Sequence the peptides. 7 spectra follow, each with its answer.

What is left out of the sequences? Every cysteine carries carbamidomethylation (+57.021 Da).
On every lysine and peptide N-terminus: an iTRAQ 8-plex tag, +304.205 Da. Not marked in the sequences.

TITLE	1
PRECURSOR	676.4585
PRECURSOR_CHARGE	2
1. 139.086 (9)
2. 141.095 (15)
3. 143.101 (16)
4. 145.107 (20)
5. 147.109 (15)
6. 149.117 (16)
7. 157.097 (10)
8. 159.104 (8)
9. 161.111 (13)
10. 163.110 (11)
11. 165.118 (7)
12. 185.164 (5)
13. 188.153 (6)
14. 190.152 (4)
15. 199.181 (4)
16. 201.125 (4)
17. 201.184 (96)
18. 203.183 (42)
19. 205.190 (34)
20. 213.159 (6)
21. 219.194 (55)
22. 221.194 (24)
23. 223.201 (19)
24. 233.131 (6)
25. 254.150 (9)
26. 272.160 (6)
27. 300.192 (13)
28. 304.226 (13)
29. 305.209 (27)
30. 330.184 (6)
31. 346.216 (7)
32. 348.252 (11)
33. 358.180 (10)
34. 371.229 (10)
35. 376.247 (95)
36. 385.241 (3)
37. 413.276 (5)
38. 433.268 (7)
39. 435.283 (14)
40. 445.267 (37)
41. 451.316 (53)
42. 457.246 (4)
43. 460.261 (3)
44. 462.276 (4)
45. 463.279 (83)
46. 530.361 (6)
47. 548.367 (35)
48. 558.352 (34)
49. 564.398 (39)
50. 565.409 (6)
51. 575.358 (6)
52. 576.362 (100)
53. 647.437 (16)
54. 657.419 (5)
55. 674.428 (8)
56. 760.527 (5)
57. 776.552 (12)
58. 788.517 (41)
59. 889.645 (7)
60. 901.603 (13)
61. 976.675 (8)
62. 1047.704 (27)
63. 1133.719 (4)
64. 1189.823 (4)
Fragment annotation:
| m/z | ion |
|---|---|
| 451.316 | y1 |
| 564.398 | y2 |
| 776.552 | y4 |
| 889.645 | y5 |
| 976.675 | y6 |
| 376.247 | b1 |
| 463.279 | b2 |
| 576.362 | b3 |
| 788.517 | b5 |
| 901.603 | b6 |
| 445.267 | b2-18 |
| 558.352 | b3-18 |
| 657.419 | b4-18 |
| 348.252 | a1 |
| 435.283 | a2 |
| 548.367 | a3 |
| 185.164 | internal-LV-28 |
| 213.159 | internal-LV |
| 300.192 | internal-SLV |
| 413.276 | internal-SLVI |
| 305.209 | whole tag |
Sequence: ASLVILK
Confidence: fairly high, 95%
Calculated mass: 1350.9060 Da | Precursor mass error: -2.6 ppm

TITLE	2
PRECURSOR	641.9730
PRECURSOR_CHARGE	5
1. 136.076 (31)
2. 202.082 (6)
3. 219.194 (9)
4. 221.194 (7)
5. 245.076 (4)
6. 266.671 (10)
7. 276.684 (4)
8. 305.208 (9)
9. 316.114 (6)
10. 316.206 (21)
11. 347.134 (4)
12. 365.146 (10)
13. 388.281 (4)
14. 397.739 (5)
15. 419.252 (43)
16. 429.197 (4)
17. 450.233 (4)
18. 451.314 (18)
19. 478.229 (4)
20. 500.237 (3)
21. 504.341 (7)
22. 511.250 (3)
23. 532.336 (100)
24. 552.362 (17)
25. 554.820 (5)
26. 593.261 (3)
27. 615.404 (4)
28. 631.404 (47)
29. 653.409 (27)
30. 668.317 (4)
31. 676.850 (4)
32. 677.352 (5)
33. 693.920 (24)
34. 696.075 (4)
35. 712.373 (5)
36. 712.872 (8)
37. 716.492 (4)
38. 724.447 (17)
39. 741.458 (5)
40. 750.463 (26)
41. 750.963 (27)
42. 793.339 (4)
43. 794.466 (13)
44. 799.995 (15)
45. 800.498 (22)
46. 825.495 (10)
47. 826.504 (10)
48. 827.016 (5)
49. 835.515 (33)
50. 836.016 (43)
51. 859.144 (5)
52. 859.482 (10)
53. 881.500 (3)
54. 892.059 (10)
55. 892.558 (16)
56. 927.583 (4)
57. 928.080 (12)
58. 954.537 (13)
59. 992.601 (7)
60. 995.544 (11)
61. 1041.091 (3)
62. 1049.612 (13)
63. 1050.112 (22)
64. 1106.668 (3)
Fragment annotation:
| m/z | ion |
|---|---|
| 451.314 | y1 |
| 552.362 | y2 |
| 276.684 | y2(2+) |
| 653.409 | y3 |
| 724.447 | y4 |
| 825.495 | y5 |
| 954.537 | y6 |
| 693.920 | y7(2+) |
| 750.463 | y8(2+) |
| 799.995 | y9(2+) |
| 835.515 | y10(2+) |
| 892.059 | y11(2+) |
| 927.583 | y12(2+) |
| 1049.612 | y14(2+) |
| 859.144 | y18(3+) |
| 419.252 | b1 |
| 532.336 | b2 |
| 631.404 | b3 |
| 794.466 | b4 |
| 881.500 | b5 |
| 995.544 | b6 |
| 741.458 | y8-18(2+) |
| 826.504 | y10-18(2+) |
| 1041.091 | y14-17(2+) |
| 504.341 | a2 |
| 202.082 | internal-SN |
| 245.076 | internal-DE |
| 316.114 | internal-DEA |
| 347.134 | internal-YSN-18 |
| 365.146 | internal-YSN |
| 429.197 | internal-IDEA |
| 478.229 | internal-YSNI |
| 716.492 | internal-AVLK |
| 136.076 | imm. Y |
| 305.208 | whole tag |
| 750.963 | y8(2+) 13C |
| 800.498 | y9(2+) 13C |
| 836.016 | y10(2+) 13C |
| 859.482 | y18(3+) 13C |
| 892.558 | y11(2+) 13C |
| 1050.112 | y14(2+) 13C |
Sequence: NIVYSNIDEAIAVLKETATTK
Confidence: high, 99%
Calculated mass: 3204.8374 Da | Precursor mass error: -2.7 ppm

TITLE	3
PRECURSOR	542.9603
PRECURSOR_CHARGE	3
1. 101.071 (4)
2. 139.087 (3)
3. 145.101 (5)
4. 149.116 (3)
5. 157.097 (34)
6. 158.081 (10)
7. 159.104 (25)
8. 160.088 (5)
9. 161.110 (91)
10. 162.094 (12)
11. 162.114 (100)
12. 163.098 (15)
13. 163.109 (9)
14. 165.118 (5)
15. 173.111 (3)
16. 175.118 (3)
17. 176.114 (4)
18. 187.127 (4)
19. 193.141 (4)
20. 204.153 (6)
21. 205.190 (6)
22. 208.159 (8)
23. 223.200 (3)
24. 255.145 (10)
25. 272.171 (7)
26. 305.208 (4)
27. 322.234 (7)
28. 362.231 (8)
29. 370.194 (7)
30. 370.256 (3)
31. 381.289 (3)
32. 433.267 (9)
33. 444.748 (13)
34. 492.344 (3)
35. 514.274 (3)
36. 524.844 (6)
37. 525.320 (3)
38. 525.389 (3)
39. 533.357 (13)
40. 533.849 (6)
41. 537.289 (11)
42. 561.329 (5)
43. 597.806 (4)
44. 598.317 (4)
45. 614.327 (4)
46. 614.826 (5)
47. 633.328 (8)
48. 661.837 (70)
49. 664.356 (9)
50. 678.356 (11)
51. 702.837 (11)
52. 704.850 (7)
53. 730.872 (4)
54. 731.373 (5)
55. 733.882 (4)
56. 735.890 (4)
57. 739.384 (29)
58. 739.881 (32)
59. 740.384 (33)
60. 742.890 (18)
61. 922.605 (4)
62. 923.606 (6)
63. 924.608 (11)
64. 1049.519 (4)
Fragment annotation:
| m/z | ion |
|---|---|
| 175.118 | y1 |
| 272.171 | y2 |
| 514.274 | y4 |
| 739.384 | y6 |
| 370.194 | y6(2+) |
| 597.806 | y11(2+) |
| 633.328 | y12(2+) |
| 362.231 | b1 |
| 433.267 | b2 |
| 561.329 | b3 |
| 444.748 | b7(2+) |
| 614.327 | b10(2+) |
| 678.356 | b11(2+) |
| 255.145 | y2-17 |
| 1049.519 | y10-17 |
| 537.289 | precursor-17(3+) |
| 101.071 | imm. Q |
| 614.826 | b10(2+) 13C |
Sequence: GAQGGGRPQNQPR
Confidence: high, 99%
Calculated mass: 1625.8653 Da | Precursor mass error: -3.8 ppm

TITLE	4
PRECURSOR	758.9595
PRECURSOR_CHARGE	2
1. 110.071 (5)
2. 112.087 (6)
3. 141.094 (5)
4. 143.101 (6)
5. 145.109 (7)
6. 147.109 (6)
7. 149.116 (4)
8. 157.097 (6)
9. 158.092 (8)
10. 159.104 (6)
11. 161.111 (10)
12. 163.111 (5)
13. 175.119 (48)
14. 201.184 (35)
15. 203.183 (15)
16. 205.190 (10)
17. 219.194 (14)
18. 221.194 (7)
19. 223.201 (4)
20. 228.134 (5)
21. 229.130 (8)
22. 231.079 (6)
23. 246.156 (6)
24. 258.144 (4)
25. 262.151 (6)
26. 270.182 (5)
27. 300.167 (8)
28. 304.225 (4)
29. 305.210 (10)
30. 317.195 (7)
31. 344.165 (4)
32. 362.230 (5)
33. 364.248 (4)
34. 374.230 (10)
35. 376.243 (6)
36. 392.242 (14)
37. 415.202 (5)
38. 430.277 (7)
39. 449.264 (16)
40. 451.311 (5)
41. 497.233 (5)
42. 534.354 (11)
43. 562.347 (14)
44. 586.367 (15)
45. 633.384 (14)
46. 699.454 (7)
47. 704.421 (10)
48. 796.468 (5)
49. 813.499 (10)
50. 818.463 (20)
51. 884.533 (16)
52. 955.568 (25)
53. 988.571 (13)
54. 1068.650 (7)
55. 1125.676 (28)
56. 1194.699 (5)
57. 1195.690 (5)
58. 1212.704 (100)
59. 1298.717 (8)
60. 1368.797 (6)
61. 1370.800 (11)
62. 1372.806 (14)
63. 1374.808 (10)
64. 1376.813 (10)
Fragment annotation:
| m/z | ion |
|---|---|
| 175.119 | y1 |
| 246.156 | y2 |
| 317.195 | y3 |
| 430.277 | y4 |
| 586.367 | y6 |
| 699.454 | y7 |
| 813.499 | y8 |
| 884.533 | y9 |
| 955.568 | y10 |
| 1068.650 | y11 |
| 1125.676 | y12 |
| 392.242 | b1 |
| 449.264 | b2 |
| 562.347 | b3 |
| 633.384 | b4 |
| 704.421 | b5 |
| 818.463 | b6 |
| 988.571 | b8 |
| 158.092 | y1-17 |
| 229.130 | y2-17 |
| 300.167 | y3-17 |
| 796.468 | y8-17 |
| 364.248 | a1 |
| 534.354 | a3 |
| 157.097 | internal-GV |
| 228.134 | internal-NI |
| 270.182 | internal-IGV |
| 112.087 | imm. R-17 |
| 305.210 | whole tag |
Sequence: SGLAANIGVLAAR
Confidence: high, 99%
Calculated mass: 1515.9040 Da | Precursor mass error: +0.3 ppm

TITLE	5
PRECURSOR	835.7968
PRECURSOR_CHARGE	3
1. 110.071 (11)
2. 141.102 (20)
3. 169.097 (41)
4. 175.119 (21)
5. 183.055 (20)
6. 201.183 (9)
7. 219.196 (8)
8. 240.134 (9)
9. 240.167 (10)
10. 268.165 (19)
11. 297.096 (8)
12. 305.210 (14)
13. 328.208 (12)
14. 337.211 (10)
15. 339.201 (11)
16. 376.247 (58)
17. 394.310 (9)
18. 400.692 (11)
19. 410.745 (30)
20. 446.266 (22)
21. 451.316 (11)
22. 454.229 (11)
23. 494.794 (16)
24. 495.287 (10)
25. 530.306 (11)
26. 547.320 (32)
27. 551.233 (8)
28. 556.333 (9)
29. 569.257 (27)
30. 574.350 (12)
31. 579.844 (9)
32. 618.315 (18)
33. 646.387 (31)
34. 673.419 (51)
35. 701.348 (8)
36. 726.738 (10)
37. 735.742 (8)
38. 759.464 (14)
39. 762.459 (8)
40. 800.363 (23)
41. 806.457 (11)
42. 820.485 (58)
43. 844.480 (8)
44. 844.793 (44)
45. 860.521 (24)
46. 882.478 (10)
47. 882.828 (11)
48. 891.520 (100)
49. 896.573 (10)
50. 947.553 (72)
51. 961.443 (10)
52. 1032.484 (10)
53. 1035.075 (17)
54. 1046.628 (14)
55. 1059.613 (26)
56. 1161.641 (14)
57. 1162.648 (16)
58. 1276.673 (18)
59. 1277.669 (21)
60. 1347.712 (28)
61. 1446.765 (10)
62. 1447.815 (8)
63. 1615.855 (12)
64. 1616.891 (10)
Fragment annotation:
| m/z | ion |
|---|---|
| 175.119 | y1 |
| 547.320 | y5 |
| 646.387 | y6 |
| 759.464 | y7 |
| 860.521 | y8 |
| 947.553 | y9 |
| 1046.628 | y10 |
| 1161.641 | y11 |
| 1276.673 | y12 |
| 1347.712 | y13 |
| 1446.765 | y14 |
| 376.247 | b1 |
| 574.350 | b3 |
| 673.419 | b4 |
| 820.485 | b5 |
| 891.520 | b6 |
| 1059.613 | b8 |
| 556.333 | b3-18 |
| 141.102 | internal-AP-28 |
| 169.097 | internal-AP |
| 240.134 | internal-APA |
| 268.165 | internal-PAV |
| 339.201 | internal-APAV |
| 454.229 | internal-PAVAD |
| 569.257 | internal-PAVADD |
| 305.210 | whole tag |
| 1162.648 | y11 13C |
| 1277.669 | y12 13C |
Sequence: APTVFAPAVADDVSTLVSTALR
Confidence: high, 99%
Calculated mass: 2504.3793 Da | Precursor mass error: -4.3 ppm

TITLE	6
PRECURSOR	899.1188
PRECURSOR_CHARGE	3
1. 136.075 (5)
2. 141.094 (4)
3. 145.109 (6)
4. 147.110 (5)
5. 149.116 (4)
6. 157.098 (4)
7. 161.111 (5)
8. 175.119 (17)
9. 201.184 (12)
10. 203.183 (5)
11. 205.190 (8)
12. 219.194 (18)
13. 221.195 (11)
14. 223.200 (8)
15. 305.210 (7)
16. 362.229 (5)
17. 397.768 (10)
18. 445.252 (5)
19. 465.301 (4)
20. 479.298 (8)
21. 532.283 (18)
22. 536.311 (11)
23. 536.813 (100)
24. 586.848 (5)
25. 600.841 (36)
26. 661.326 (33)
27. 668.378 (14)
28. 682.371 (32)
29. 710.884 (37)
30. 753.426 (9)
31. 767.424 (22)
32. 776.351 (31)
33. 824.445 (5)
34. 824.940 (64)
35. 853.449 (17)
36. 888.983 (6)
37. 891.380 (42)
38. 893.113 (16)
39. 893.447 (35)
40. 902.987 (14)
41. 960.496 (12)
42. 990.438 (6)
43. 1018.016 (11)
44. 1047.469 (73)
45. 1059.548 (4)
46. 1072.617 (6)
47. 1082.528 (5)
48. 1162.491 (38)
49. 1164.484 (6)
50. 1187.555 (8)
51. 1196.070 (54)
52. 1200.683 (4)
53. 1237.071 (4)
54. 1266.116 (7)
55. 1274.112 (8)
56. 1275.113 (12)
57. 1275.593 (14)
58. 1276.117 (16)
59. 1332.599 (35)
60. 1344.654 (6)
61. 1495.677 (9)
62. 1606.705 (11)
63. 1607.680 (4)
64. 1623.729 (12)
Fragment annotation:
| m/z | ion |
|---|---|
| 175.119 | y1 |
| 445.252 | y5 |
| 532.283 | y6 |
| 661.326 | y7 |
| 776.351 | y8 |
| 891.380 | y9 |
| 990.438 | y10 |
| 1047.469 | y11 |
| 1162.491 | y12 |
| 1275.593 | y13 |
| 1332.599 | y14 |
| 1495.677 | y15 |
| 1623.729 | y16 |
| 362.229 | b1 |
| 397.768 | b2(2+) |
| 479.298 | b3(2+) |
| 1072.617 | b4 |
| 536.813 | b4(2+) |
| 1200.683 | b5 |
| 600.841 | b5(2+) |
| 682.371 | b6(2+) |
| 710.884 | b7(2+) |
| 767.424 | b8(2+) |
| 824.940 | b9(2+) |
| 853.449 | b10(2+) |
| 902.987 | b11(2+) |
| 960.496 | b12(2+) |
| 1018.016 | b13(2+) |
| 1082.528 | b14(2+) |
| 1606.705 | y16-17 |
| 893.113 | precursor-18(3+) |
| 893.447 | precursor-17(3+) |
| 157.098 | internal-GV |
| 136.075 | imm. Y |
| 305.210 | whole tag |
Sequence: GKYDQYGLDGVDDESGAAAR
Confidence: high, 99%
Calculated mass: 2694.3347 Da | Precursor mass error: -0.0 ppm

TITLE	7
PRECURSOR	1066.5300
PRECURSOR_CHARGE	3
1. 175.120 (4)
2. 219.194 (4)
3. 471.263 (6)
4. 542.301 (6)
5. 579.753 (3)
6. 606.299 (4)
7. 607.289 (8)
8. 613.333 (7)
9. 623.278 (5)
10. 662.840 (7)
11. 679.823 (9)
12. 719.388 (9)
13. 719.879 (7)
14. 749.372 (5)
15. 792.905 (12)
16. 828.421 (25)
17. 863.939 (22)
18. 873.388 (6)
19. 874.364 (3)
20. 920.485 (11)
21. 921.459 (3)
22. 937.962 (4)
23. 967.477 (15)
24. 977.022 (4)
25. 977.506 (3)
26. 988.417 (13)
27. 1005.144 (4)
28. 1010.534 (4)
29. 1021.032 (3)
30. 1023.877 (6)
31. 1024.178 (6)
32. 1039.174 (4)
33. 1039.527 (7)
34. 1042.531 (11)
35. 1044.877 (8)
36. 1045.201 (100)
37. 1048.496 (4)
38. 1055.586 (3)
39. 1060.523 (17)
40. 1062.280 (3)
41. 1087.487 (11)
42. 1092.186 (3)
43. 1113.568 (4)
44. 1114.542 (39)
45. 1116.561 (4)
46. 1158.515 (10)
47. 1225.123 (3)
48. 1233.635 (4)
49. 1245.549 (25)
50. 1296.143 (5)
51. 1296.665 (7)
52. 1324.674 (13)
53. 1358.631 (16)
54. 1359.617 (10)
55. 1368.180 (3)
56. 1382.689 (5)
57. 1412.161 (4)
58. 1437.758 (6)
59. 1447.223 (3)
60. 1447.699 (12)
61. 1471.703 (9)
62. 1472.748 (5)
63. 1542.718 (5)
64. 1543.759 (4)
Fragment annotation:
| m/z | ion |
|---|---|
| 175.120 | y1 |
| 607.289 | y5 |
| 873.388 | y7 |
| 988.417 | y8 |
| 1087.487 | y9 |
| 1158.515 | y10 |
| 579.753 | y10(2+) |
| 1245.549 | y11 |
| 623.278 | y11(2+) |
| 1358.631 | y12 |
| 679.823 | y12(2+) |
| 1471.703 | y13 |
| 1042.531 | y19(2+) |
| 1225.123 | y22(2+) |
| 1368.180 | y25(2+) |
| 749.372 | b5 |
| 967.477 | b7 |
| 1114.542 | b8 |
| 1324.674 | b10 |
| 1437.758 | b11 |
| 1296.143 | b22(2+) |
| 1010.534 | y19-64(2+) |
| 1045.201 | precursor-64(3+) |
| 1060.523 | precursor-18(3+) |
| 471.263 | internal-PIIM(+15.99) |
| 542.301 | internal-PIIM(+15.99)A |
| 613.333 | internal-PIIM(+15.99)AA |
Sequence: ASGNDFAFPIIM(+15.99)AAIISAVDEHGDLM(+15.99)R
Confidence: high, 99%
Calculated mass: 3196.5840 Da | Precursor mass error: -4.9 ppm

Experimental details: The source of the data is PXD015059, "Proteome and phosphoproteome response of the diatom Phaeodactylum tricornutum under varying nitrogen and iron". This one is from Phaeodactylum tricornutum. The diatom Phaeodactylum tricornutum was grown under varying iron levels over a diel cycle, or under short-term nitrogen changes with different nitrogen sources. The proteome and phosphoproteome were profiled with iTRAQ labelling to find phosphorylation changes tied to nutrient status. The digest was prepared with trypsin. Acquisition instrument: LTQ Orbitrap Velos.